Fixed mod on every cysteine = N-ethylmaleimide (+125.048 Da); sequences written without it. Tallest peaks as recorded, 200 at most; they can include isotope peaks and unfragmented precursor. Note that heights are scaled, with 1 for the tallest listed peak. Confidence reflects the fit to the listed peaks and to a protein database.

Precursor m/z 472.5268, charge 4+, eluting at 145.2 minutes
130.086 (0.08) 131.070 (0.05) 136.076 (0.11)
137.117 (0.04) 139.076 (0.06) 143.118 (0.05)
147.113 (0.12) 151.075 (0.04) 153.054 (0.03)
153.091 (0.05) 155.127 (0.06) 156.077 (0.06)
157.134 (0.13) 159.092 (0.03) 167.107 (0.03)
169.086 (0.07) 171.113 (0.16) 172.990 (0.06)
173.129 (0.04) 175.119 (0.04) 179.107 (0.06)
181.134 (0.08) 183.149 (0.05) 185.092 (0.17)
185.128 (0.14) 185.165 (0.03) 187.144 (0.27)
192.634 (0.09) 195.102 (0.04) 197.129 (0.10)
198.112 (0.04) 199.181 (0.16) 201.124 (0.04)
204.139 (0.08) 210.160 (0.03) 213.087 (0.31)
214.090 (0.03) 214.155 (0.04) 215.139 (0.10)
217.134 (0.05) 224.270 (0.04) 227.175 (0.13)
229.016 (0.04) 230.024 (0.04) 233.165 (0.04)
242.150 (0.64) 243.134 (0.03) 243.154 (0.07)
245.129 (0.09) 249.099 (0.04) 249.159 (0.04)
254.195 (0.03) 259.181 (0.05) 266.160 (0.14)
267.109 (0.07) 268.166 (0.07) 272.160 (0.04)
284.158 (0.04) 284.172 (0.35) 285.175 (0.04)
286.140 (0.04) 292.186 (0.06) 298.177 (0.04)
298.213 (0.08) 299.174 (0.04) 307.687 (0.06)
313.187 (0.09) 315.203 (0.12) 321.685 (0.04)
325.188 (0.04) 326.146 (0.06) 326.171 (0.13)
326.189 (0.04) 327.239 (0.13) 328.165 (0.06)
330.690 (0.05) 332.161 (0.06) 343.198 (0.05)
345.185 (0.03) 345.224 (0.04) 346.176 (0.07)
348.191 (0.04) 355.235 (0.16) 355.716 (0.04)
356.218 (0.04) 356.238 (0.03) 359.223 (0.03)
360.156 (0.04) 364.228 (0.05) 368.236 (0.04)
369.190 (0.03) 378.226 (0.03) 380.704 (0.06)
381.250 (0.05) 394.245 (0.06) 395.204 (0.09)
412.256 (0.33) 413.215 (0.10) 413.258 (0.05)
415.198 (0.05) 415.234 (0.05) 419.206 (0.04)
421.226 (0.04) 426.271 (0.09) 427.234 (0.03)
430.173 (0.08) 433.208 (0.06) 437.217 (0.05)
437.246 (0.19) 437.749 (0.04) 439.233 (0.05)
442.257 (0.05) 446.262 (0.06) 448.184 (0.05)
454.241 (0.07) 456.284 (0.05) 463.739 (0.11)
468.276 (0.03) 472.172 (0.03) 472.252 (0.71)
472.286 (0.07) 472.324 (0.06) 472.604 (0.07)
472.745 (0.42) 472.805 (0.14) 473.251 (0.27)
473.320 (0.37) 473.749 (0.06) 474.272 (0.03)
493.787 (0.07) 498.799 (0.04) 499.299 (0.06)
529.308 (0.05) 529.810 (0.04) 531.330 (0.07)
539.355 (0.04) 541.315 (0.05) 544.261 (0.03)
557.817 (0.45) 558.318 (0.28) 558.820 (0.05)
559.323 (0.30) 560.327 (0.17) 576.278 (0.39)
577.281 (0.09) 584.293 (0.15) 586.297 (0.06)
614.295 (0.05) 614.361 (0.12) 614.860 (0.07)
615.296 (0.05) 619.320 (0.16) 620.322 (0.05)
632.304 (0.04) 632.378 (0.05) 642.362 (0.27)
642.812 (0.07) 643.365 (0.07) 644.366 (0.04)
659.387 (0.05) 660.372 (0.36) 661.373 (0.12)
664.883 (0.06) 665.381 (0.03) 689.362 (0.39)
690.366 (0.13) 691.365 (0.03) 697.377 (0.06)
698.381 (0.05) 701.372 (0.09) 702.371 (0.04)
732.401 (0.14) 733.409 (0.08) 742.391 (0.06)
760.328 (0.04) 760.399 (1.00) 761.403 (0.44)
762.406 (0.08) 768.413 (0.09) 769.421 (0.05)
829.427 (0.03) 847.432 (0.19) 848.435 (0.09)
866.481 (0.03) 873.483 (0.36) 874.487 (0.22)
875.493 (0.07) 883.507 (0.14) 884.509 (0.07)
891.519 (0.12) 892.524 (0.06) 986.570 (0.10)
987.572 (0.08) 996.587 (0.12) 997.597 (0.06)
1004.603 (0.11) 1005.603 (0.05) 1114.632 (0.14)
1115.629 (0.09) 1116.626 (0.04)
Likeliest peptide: KVSPFTLGALIALYEHK [99%]
Molecular formula: C90H143N21O23 | Precursor mass error: +6.1 ppm | Explained intensity: 60% | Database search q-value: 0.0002 | Protein match: Glucose-6-phosphate isomerase (Pgi, P52029) | Protein positions: 485-501 | Neutral mass: 1886.078 Da | Stretches of unproven order: K1-S3
Marked peaks:
130.086 → y(1)-NH3+
136.076 → imm Y
143.118 → int LG-CO
147.113 → y(1)+
157.134 → int AL-CO
171.113 → int LG
185.092 → int SP
185.128 → int AL
187.144 → int TL-CO
197.129 → int TL-H2O
199.181 → int LI-CO
210.160 → b(2)-H2O+
215.139 → int TL
217.134 → int PF-CO
227.175 → int LI
242.150 → int LGA
243.154 → int LGA M+1
245.129 → int PF
249.099 → int EH-H2O
266.160 → y(2)-H2O+
267.109 → int EH
272.160 → int TLG
284.172 → y(2)+
285.175 → y(2)+ M+1
298.177 → b(3)-NH3+
298.213 → int ALI
315.203 → b(3)+
321.685 → b(6)-H2O++
328.165 → int PFT-H2O
330.690 → b(6)++
332.161 → int SPF
343.198 → int TLGA
345.185 → y(5)++
346.176 → int PFT
348.191 → int ALY
355.235 → int LGAL
356.238 → int LGAL M+1
378.226 → b(7)-H2O++
380.704 → y(6)++
394.245 → b(4)-H2O+
395.204 → y(3)-H2O+
412.256 → b(4)+
413.215 → y(3)+
413.258 → b(4)+ M+1
430.173 → int YEH
433.208 → int SPFT
437.246 → y(7)++
437.749 → y(7)++ M+1
442.257 → b(9)-H2O++
493.787 → y(8)++
498.799 → b(10)-H2O++
529.308 → y(9)++
529.810 → y(9)++ M+1
531.330 → a(5)+
541.315 → b(5)-H2O+
557.817 → y(10)++
558.318 → y(10)++ M+1
558.820 → y(10)++ M+2
559.323 → b(5)+
560.327 → b(5)+ M+1
576.278 → y(4)+
577.281 → y(4)+ M+1
614.361 → y(11)++
614.860 → y(11)++ M+1
632.378 → a(6)+
642.362 → b(6)-H2O+
643.365 → b(6)-H2O+ M+1
644.366 → b(6)-H2O+ M+2
660.372 → b(6)+
661.373 → b(6)+ M+1
664.883 → y(12)++
665.381 → y(12)++ M+1
689.362 → y(5)+
690.366 → y(5)+ M+1
691.365 → y(5)+ M+2
742.391 → y(6)-H2O+
760.399 → y(6)+
761.403 → y(6)+ M+1
762.406 → y(6)+ M+2
873.483 → y(7)+
874.487 → y(7)+ M+1
875.493 → y(7)+ M+2
883.507 → b(9)-H2O+
884.509 → b(9)-H2O+ M+1
986.570 → y(8)+
987.572 → y(8)+ M+1
996.587 → b(10)-H2O+
997.597 → b(10)-H2O+ M+1
1114.632 → y(10)+
1115.629 → y(10)+ M+1
1116.626 → y(10)+ M+2

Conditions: The specimen is from Drosophila melanogaster. The sample: strain: S2R+; material: cells; silac mix: Hakai knockdown (heavy) vs lacZ control knockdown (light), forward. Digestion enzyme: trypsin. Fragmentation: HCD; instrument: Q Exactive Plus.